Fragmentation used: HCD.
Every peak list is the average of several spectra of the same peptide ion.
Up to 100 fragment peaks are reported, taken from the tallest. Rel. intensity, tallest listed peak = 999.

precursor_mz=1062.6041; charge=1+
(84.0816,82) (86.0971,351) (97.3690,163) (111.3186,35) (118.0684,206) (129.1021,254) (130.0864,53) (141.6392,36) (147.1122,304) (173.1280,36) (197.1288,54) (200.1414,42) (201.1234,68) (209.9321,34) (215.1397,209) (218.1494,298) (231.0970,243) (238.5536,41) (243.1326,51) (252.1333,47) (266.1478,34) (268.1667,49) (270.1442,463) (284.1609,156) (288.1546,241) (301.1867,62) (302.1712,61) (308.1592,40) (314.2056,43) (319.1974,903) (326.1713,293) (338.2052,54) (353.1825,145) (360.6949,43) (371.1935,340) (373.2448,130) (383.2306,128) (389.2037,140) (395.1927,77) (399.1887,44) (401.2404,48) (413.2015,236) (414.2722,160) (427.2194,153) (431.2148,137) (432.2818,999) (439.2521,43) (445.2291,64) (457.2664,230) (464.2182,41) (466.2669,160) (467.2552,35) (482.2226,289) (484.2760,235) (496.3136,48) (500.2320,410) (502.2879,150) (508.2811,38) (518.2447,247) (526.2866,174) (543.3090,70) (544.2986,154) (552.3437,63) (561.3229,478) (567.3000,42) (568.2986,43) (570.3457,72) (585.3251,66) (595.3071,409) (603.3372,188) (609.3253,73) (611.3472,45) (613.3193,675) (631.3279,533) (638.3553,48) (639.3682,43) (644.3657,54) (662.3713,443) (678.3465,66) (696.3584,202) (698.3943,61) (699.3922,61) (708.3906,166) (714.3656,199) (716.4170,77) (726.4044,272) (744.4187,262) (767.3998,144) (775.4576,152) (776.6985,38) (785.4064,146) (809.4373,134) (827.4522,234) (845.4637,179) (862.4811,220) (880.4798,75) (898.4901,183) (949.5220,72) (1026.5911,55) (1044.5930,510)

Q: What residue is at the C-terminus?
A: The residue is lysine (K).

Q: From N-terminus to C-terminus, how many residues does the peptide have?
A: 10 residues.

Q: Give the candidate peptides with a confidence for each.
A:
* LSSLTELTAK 99%

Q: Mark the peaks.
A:
- y1, 147.1122
- y2, 218.1494
- y3, 319.1974
- y4, 432.2818
- y5, 561.3229
- y6, 662.3713
- y7, 775.4576
- y8, 862.4811
- y9, 949.5220
- b2, 201.1234
- b3, 288.1546
- b4, 401.2404
- b5, 502.2879
- b6, 631.3279
- b7, 744.4187
- b8, 845.4637
- y1-H2O, 129.1021
- y2-H2O, 200.1414
- y3-H2O, 301.1867
- y4-H2O, 414.2722
- y5-H2O, 543.3090
- y5-NH3, 544.2986
- y6-H2O, 644.3657
- b5-H2O, 484.2760
- b6-H2O, 613.3193
- b7-H2O, 726.4044
- b8-H2O, 827.4522
- b9-H2O, 898.4901
- a2, 173.1280
- a4, 373.2448
- a6, 603.3372
- a7, 716.4170
- p-H2O, 1044.5930
- int LT-H2O, 197.1288
- int LT, 215.1397
- int TE, 231.0970
- int EL, 243.1326
- int SLT-H2O, 284.1609
- int SLT, 302.1712
- int SSLT, 389.2037
- int SLTE, 431.2148
- int TELT, 445.2291
- int LTEL, 457.2664
- imm. K-NH3, 84.0816
- imm. L/I, 86.0971

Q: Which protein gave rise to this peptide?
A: Hexitol phosphatase B (hxpB, P77247), residues 209 to 218.

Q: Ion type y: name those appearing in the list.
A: y1, y2, y3, y4, y5, y6, y7, y8 and y9.